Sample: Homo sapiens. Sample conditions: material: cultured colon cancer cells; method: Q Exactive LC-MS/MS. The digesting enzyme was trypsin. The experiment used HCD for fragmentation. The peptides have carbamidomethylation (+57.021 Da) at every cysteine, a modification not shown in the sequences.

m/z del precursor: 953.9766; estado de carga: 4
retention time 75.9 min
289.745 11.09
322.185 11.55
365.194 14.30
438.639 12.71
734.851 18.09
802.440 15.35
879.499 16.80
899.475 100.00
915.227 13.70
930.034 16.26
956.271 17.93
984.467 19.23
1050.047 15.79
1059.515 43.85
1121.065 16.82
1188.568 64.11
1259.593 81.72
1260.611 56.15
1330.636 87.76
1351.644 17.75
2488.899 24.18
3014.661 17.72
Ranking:
  IHNQNNEQAWKEILKWEALHAAECPCGPSLIR, weak
Explained peaks: b3 = 365.194; y7 = 802.440; y8 = 899.475; y9 = 1059.515; y10 = 1188.568; y11 = 1259.593; y12 = 1330.636